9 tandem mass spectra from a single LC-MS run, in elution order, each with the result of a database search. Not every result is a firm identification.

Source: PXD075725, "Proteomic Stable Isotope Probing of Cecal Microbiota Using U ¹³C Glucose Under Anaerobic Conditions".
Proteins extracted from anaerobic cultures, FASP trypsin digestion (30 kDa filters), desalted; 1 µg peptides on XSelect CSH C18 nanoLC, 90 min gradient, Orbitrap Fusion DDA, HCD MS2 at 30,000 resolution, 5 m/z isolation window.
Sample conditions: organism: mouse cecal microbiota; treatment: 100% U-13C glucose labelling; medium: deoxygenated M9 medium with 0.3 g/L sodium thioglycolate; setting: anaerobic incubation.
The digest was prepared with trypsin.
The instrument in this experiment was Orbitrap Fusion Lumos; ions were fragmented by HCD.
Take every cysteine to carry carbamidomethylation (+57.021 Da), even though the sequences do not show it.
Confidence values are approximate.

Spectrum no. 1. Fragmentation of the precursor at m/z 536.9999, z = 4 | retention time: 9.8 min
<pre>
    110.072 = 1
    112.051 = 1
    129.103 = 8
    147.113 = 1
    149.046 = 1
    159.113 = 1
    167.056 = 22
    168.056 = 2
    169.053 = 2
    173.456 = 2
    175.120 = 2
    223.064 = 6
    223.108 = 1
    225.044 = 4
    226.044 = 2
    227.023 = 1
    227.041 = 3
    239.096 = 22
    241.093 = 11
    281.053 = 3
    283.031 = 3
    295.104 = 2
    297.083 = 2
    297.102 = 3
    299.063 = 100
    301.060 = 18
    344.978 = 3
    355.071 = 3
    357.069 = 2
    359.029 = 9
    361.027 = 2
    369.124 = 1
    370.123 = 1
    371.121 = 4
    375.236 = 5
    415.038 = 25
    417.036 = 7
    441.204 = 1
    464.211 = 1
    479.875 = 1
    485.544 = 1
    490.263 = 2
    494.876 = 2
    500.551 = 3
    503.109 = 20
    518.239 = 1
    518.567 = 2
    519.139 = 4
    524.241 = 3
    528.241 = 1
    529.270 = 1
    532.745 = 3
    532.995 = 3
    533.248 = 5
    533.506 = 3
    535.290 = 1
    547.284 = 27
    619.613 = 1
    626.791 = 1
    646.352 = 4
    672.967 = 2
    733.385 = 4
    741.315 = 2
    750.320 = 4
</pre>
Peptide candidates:
- KYHAHDEKNECSVGDTVR - near certain, 99%
Chemical formula: C88H137N29O32S
Calculated mass: 2143.9705 Da
Precursor error: -0.0 ppm
Matched intensity: 19%
Backbone bonds with an ion: 10 of 17
Observed mass: 2143.970 Da
Annotation: 175.120 = y1, 375.236 = y3, 490.263 = y4, 547.284 = y5, 646.352 = y6, 733.385 = y7, 464.211 = y16++++, 672.967 = y17+++, 441.204 = b7++, 626.791 = b10++, 750.320 = b12++, 500.551 = b12+++, 529.270 = y5-H2O, 741.315 = b12-H2O++, 532.745 = precursor-NH3++++, 110.072 = H immonium, 532.995 = precursor-NH3++++ isotope, 533.248 = precursor-NH3++++ 2nd isotope

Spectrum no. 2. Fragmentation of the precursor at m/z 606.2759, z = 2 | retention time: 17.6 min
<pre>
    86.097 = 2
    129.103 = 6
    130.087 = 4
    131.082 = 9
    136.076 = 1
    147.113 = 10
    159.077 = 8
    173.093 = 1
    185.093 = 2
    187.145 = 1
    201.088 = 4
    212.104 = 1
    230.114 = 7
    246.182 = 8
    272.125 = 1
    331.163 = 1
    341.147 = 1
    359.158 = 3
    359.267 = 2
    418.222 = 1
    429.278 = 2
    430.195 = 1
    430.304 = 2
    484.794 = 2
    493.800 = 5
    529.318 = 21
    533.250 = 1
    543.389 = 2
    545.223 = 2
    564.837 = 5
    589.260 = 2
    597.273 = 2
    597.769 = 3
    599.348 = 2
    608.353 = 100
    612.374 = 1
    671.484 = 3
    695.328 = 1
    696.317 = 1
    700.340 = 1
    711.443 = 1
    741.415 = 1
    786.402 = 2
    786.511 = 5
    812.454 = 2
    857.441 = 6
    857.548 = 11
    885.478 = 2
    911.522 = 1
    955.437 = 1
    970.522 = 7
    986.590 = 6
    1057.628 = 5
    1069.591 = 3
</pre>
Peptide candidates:
- QETSAYNGWR - very likely, 90%
Chemical formula: C52H74N16O18
Calculated mass: 1210.5367 Da
Precursor error: +0.5 ppm
Matched intensity: 8%
Backbone bonds with an ion: 3 of 9
Observed mass: 1210.537 Da
Annotation: 418.222 = y3, 695.328 = y5, 359.158 = b3, 533.250 = y9-H2O++, 341.147 = b3-H2O, 230.114 = a2, 331.163 = a3, 597.273 = precursor-H2O++, 597.769 = precursor-NH3++, 136.076 = Y immonium

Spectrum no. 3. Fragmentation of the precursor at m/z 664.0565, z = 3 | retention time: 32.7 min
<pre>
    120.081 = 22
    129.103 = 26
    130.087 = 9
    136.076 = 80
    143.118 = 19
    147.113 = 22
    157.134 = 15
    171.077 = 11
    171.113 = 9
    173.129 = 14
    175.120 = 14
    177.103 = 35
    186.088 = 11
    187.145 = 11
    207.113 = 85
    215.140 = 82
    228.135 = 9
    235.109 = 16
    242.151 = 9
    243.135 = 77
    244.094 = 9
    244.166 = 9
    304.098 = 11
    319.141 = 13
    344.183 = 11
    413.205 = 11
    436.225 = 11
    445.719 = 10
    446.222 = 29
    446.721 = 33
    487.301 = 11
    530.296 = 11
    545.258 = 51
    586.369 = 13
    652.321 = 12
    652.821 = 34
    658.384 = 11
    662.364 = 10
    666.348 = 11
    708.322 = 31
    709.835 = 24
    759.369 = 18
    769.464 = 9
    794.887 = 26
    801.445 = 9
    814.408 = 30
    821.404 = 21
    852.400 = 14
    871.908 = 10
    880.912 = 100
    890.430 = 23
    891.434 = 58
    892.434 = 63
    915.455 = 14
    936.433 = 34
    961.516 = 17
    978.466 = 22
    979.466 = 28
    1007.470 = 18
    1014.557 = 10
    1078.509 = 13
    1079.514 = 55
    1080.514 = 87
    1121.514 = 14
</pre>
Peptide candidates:
- VVIRPVEISNNPEVIRR - toss-up, 60%
- other - toss-up, 40%
Observed mass: 1989.148 Da
Annotation: 175.120 = y1, 769.464 = y6, 658.384 = precursor-NH3+++
Likely interfering peptide: GFNADLYPDGEK (2+), giving 147.113 = y1, 319.141 = b3, 545.258 = y5, 708.322 = y6, 821.404 = y7, 936.433 = y8, 1007.470 = y9, 1121.514 = y10

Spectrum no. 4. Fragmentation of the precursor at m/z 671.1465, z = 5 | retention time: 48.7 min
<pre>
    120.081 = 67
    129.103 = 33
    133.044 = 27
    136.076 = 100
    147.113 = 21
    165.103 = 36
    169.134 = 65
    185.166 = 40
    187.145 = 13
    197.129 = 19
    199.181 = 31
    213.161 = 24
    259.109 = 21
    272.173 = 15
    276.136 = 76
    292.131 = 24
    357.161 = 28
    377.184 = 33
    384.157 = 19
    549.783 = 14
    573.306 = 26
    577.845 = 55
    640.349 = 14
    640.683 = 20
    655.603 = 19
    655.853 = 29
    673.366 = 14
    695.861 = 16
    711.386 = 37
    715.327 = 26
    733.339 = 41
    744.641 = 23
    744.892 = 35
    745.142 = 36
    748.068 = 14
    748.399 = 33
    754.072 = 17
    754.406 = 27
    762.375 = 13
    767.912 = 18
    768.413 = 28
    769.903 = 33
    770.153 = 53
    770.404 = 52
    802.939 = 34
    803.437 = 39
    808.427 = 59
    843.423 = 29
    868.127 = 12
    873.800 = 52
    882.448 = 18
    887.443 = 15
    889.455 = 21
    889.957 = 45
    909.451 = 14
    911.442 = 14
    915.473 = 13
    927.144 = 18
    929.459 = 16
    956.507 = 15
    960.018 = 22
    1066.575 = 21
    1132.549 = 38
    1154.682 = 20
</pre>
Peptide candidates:
- FQTPVCPVYQNVDAKPHTDPEEIKANLIK - near certain, 99%
Chemical formula: C150H235N39O46S
Calculated mass: 3350.6969 Da
Precursor error: -0.2 ppm
Matched intensity: 58%
Backbone bonds with an ion: 14 of 28
Observed mass: 3350.696 Da
Annotation: 147.113 = y1, 187.145 = y3++, 1154.682 = y10, 577.845 = y10++, 754.406 = y13++, 802.939 = y14++, 960.018 = y17++, 640.349 = y17+++, 673.366 = y18+++, 1066.575 = y19++, 711.386 = y19+++, 754.072 = y20+++, 808.427 = y21+++, 873.800 = y23+++, 927.144 = y24+++, 276.136 = b2, 377.184 = b3, 573.306 = b5, 733.339 = b6, 929.459 = b8, 129.103 = y1-H2O, 259.109 = b2-NH3, 715.327 = b6-H2O, 911.442 = b8-H2O, 169.134 = int PV-CO, 197.129 = int PV, 292.131 = int YQ, 357.161 = int PVC, 120.081 = F immonium, 133.044 = C(cam) immonium, 136.076 = Y immonium, 640.683 = y17+++ isotope, 803.437 = y14++ isotope

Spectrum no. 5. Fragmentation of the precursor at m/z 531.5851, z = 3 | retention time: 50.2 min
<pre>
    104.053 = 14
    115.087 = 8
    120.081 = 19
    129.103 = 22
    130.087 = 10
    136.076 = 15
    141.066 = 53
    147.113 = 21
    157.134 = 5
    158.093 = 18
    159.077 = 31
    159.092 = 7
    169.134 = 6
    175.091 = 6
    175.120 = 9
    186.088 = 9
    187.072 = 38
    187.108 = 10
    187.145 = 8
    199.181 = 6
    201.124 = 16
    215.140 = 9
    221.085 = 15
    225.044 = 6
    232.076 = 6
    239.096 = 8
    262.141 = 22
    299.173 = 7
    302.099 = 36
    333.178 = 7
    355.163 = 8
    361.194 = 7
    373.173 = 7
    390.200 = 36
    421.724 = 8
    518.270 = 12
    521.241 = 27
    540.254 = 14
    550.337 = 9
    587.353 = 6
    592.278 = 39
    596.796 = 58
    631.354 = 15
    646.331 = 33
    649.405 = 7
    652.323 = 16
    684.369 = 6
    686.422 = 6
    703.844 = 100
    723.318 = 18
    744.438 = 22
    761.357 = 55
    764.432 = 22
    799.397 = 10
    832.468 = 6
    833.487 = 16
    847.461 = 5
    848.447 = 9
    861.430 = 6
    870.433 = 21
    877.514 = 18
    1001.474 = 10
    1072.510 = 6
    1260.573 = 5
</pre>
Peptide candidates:
- ADDVLREAMAMGADK - near certain, 99%
Chemical formula: C64H109N19O24S2
Calculated mass: 1591.7334 Da
Precursor error: +0.0 ppm
Matched intensity: 59%
Backbone bonds with an ion: 13 of 14
Observed mass: 1591.733 Da
Annotation: 147.113 = y1, 262.141 = y2, 333.178 = y3, 390.200 = y4, 521.241 = y5, 592.278 = y6, 723.318 = y7, 540.254 = y10++, 596.796 = y11++, 646.331 = y12++, 703.844 = y13++, 761.357 = y14++, 187.072 = b2, 302.099 = b3, 799.397 = b7, 870.433 = b8, 1001.474 = b9, 1072.510 = b10, 1260.573 = b12, 129.103 = y1-H2O, 130.087 = y1-NH3, 373.173 = y4-NH3, 159.077 = a2, 104.053 = M immonium

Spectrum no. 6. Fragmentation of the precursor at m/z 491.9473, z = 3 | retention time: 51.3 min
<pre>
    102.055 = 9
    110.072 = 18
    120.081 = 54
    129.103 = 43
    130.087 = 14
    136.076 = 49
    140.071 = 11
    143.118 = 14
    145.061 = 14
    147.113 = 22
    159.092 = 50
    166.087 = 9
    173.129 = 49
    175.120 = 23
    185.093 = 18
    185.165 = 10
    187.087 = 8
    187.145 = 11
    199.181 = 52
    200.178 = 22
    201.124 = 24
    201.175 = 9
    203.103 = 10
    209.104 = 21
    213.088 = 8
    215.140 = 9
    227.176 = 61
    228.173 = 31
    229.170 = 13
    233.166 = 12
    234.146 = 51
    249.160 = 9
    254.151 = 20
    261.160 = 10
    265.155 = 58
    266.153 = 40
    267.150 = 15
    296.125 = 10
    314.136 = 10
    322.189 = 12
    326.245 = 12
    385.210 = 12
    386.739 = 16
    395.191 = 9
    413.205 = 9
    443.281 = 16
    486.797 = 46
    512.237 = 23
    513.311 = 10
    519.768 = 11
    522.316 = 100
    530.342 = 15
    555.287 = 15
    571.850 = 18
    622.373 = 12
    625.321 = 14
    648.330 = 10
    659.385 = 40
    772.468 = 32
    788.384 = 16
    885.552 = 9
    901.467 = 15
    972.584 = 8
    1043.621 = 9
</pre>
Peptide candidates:
- ETTVASLLEQVKR - near certain, 99%
Chemical formula: C63H112N18O22
Calculated mass: 1472.8199 Da
Precursor error: +0.1 ppm
Matched intensity: 28%
Backbone bonds with an ion: 9 of 12
Observed mass: 1472.820 Da
Annotation: 175.120 = y1, 530.342 = y4, 659.385 = y5, 772.468 = y6, 386.739 = y6++, 885.552 = y7, 443.281 = y7++, 972.584 = y8, 486.797 = y8++, 1043.621 = y9, 522.316 = y9++, 571.850 = y10++, 622.373 = y11++, 513.311 = y4-NH3, 213.088 = b2-H2O, 314.136 = b3-H2O, 413.205 = b4-H2O, 102.055 = a1, 203.103 = a2

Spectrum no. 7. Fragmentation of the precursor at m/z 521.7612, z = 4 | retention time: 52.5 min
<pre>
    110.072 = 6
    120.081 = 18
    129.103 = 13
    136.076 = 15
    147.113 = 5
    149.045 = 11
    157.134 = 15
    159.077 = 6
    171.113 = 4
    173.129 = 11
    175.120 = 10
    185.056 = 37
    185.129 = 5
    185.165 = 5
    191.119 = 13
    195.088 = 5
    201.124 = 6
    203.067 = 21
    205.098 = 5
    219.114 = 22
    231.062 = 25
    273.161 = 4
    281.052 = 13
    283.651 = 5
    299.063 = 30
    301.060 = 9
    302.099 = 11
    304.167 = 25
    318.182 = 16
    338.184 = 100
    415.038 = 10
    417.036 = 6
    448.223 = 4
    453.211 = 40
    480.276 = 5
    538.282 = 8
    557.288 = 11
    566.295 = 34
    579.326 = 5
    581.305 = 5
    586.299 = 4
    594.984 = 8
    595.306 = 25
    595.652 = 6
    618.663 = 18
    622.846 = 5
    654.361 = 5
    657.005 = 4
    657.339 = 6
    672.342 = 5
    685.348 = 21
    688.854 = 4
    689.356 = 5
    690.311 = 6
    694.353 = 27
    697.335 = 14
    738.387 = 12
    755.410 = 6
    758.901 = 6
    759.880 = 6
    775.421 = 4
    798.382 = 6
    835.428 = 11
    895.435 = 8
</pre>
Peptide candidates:
- DDALGHVDRPIPTMLDYR - near certain, 99%
Chemical formula: C90H142N26O29S
Calculated mass: 2083.0157 Da
Precursor error: +0.0 ppm
Matched intensity: 61%
Backbone bonds with an ion: 14 of 17
Observed mass: 2083.016 Da
Annotation: 175.120 = y1, 338.184 = y2, 453.211 = y3, 566.295 = y4, 283.651 = y4++, 697.335 = y5, 798.382 = y6, 895.435 = y7, 448.223 = y7++, 688.854 = y11++, 738.387 = y12++, 538.282 = y13+++, 835.428 = y14++, 557.288 = y14+++, 594.984 = y15+++, 618.663 = y16+++, 657.005 = y17+++, 231.062 = b2, 302.099 = b3, 595.306 = b11++, 694.353 = b13++, 759.880 = b14++, 586.299 = b11-H2O++, 685.348 = b13-H2O++, 203.067 = a2, 157.134 = int AL-CO, 171.113 = int LG, 185.129 = int AL, 195.088 = int GH, 110.072 = H immonium, 136.076 = Y immonium, 657.339 = y17+++ isotope, 689.356 = y11++ isotope

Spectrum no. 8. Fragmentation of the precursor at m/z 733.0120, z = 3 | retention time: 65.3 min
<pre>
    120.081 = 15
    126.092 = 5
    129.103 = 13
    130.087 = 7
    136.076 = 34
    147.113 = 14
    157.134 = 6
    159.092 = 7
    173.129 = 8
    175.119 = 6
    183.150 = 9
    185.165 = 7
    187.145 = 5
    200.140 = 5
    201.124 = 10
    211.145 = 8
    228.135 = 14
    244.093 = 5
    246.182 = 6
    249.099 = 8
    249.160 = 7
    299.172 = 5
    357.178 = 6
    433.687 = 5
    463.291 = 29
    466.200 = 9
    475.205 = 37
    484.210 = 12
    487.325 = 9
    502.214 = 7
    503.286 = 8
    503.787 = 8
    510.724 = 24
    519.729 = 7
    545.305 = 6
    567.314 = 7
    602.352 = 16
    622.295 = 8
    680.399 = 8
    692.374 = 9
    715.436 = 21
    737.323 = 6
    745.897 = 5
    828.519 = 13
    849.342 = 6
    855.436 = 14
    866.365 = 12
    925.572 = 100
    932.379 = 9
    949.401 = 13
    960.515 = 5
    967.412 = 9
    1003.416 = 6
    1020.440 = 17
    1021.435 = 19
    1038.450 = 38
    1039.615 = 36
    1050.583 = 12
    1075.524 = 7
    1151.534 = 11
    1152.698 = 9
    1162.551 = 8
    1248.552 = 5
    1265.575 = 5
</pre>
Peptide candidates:
- TNSTSLGATMASGYYFEQIR - very likely, 90%
Chemical formula: C95H145N25O33S
Calculated mass: 2196.0157 Da
Precursor error: -0.7 ppm
Matched intensity: 12%
Backbone bonds with an ion: 6 of 19
Observed mass: 2196.014 Da
Annotation: 175.119 = y1, 545.305 = y4, 692.374 = y5, 855.436 = y6, 1075.524 = y8, 1162.551 = y9, 120.081 = F immonium, 136.076 = Y immonium

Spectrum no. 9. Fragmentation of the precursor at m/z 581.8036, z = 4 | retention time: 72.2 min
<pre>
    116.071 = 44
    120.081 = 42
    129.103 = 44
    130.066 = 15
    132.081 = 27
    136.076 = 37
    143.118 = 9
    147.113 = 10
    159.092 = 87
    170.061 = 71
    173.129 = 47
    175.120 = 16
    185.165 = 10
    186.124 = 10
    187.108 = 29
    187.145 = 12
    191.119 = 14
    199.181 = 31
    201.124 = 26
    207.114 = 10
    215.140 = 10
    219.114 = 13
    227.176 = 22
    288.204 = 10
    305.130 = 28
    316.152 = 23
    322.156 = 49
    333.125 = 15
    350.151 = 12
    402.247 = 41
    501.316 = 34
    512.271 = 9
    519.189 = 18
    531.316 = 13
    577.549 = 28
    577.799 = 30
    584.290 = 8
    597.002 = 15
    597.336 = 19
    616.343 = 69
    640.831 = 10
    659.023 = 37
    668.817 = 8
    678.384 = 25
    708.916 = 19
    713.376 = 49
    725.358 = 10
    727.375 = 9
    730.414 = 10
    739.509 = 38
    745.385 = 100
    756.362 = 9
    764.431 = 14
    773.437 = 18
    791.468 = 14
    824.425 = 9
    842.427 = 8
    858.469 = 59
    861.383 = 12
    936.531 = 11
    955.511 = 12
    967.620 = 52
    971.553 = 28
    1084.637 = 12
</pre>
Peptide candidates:
- WYADDKEFGKLLIEDVNIR - near certain, 99%
Chemical formula: C107H162N26O32
Calculated mass: 2323.1848 Da
Precursor error: +0.2 ppm
Matched intensity: 56%
Backbone bonds with an ion: 14 of 18
Observed mass: 2323.185 Da
Annotation: 175.120 = y1, 288.204 = y2, 402.247 = y3, 501.316 = y4, 616.343 = y5, 745.385 = y6, 858.469 = y7, 971.553 = y8, 1084.637 = y9, 708.916 = y12++, 773.437 = y13++, 597.002 = y15+++, 659.023 = y17+++, 713.376 = y18+++, 350.151 = b2, 727.375 = y6-H2O, 764.431 = y13-H2O++, 668.817 = b11-NH3++, 725.358 = b12-NH3++, 322.156 = a2, 577.549 = precursor-NH3++++, 186.124 = int GK, 199.181 = int LL-CO, 227.176 = int LL, 120.081 = F immonium, 136.076 = Y immonium, 159.092 = W immonium, 577.799 = precursor-NH3++++ isotope, 597.336 = y15+++ isotope